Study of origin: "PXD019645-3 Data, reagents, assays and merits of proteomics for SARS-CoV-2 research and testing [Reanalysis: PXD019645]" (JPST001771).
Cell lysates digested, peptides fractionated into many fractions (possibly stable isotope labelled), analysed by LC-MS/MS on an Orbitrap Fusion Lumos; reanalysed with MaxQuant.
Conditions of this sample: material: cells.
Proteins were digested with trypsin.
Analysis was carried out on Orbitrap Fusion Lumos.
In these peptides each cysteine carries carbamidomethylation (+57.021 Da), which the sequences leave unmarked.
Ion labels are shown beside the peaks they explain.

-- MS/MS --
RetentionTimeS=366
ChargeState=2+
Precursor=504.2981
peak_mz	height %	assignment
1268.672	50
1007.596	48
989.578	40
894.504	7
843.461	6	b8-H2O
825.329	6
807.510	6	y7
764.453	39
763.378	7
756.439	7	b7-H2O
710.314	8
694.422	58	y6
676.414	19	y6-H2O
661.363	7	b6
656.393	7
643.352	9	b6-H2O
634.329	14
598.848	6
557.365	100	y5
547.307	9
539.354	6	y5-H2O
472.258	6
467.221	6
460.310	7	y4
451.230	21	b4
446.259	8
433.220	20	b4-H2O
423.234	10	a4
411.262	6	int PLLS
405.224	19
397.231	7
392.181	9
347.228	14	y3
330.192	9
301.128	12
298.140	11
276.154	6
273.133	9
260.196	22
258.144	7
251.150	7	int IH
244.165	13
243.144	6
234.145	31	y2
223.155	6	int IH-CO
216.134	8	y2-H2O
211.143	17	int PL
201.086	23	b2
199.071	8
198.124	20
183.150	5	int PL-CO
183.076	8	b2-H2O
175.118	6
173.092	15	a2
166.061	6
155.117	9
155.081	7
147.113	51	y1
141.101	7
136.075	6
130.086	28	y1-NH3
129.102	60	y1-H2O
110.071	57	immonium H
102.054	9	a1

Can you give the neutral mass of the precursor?
The calculation (m/z − 1.00728) × 2 returns 1006.582 Da.

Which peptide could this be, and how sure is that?
EAIHPLLSK
Probability: 0.99

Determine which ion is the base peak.
At m/z 557.365 the ion is y5, which denotes the last 5 residues (PLLSK), charge 1+.

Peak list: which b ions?
b2, b4 and b6.